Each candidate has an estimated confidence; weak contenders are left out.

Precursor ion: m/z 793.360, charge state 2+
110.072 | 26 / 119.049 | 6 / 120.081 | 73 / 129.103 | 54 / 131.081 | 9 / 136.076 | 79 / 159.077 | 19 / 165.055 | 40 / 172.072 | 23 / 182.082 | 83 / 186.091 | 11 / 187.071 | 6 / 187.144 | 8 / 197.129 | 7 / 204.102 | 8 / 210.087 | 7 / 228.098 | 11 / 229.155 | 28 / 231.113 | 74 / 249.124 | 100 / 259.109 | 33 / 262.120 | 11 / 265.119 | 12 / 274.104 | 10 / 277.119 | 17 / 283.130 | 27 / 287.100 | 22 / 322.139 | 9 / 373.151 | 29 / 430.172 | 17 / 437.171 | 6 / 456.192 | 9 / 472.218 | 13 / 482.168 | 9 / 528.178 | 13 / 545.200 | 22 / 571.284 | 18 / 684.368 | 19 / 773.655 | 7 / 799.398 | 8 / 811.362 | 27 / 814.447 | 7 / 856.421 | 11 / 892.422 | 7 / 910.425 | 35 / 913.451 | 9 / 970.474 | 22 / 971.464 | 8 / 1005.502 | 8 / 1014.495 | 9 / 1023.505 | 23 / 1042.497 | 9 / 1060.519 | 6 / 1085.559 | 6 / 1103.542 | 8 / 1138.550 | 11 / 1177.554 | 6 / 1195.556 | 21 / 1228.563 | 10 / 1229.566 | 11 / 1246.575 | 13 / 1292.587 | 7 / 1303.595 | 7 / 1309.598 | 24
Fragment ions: y1 +Y = 182.082 | y2 +T = 283.130 | y7 = 811.362 | y8 +V = 910.425 | y9 +I = 1023.505 | y10 +D = 1138.550 | y11 +G = 1195.556 | y12 +N = 1309.598 | b2 +EF = 277.119 | b9 = 1060.519 | b11 +AD = 1246.575 | b12 +G = 1303.595 | y2-H2O = 265.119 | y3-H2O = 322.139 | y4-H2O = 437.171 | y8-H2O = 892.422 | y9-H2O = 1005.502 | y11-H2O = 1177.554 | y12-NH3 = 1292.587 | b2-H2O = 259.109 | b3-H2O = 373.151 | b4-H2O = 430.172 | b5-H2O = 545.200 | b8-H2O = 913.451 | b9-H2O = 1042.497 | b11-H2O = 1228.563 | b11-NH3 = 1229.566 | a2 = 249.124 | int. GT-CO = 131.081 | int. GT = 159.077 | int. NG = 172.072 | int. AD = 187.071 | int. FN = 262.120 | int. DGT = 274.104 | int. NGD = 287.100 | int. READ = 472.218 | F immonium = 120.081 | Y immonium = 136.076
Plausible peptides:
#1 EFNGDIVREADGTY, probability 99%
Molecular formula: C68H100N18O26; Calculated mass: 1584.7056 Da; Share of listed intensity explained: 66%; Cleavages seen: 10 of 13; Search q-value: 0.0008; Taxon: Nitrospira moscoviensis; Termini: one end was not made by the enzyme

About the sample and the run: The sample material stems from Nitrospira moscoviensis. Recorded for this sample: strain: M-1; genome: NZ_CP011801.1; material: cells; medium: NOB mineral salts medium with nitrite; setting: membrane bioreactor, steady state; extract: membrane protein fraction (DDM solubilised). Proteins were digested with chymotrypsin. Mass spectrometer used: Q Exactive.